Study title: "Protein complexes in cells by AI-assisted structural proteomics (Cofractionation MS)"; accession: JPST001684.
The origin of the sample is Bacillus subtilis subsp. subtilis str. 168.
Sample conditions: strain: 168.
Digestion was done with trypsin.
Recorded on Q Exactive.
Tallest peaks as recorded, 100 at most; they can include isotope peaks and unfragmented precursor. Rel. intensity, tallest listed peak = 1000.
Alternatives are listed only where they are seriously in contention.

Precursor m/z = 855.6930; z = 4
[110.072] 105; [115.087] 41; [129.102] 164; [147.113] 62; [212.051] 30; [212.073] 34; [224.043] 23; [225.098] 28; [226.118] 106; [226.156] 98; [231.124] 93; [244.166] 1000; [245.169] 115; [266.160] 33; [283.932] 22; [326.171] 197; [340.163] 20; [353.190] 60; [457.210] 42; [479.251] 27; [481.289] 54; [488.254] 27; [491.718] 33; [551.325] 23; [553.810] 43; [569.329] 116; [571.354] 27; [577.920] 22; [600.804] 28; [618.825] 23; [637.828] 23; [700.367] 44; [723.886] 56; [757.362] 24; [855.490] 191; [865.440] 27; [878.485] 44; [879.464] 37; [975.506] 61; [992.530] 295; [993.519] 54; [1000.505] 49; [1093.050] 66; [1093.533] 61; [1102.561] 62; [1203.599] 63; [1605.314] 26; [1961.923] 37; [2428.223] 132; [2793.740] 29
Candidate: KHSKPTQANPQGGISNQEAPIHVSNVMPLDPK (90%)
Chemical formula: C147H239N45O47S; Theoretical neutral mass: 3418.7416 Da; Precursor error: +0.4 ppm; Matched intensity: 78%; Species: Bacillus subtilis
Peaks accounted for:
* 244.17 = y2
* 992.53 = b9
* 326.17 = internal PLD
* 129.10 = y1-H2O
* 2428.22 = y23
* 569.33 = y5
* 245.17 = y2 isotope
* 226.12 = internal PQ
* 110.07 = imm. H
* 226.16 = y2-H2O
* 1093.05 = y21-H2O^2
* 147.11 = y1
* 975.51 = b9-NH3
* 1093.53 = y21-NH3^2
* 353.19 = b3
* 723.89 = y13^2
* 481.29 = b4
* 1000.51 = y9
* 700.37 = y6
* 878.49 = b8
* 457.21 = internal MPLD
* 879.46 = y16-NH3^2
* 266.16 = b2
* 600.80 = b11-NH3^2
* 225.10 = internal HS
* 488.25 = b9-NH3^2
* 551.33 = y5-H2O
* 618.83 = y11^2
* 637.83 = b12^2
* 340.16 = internal NPQ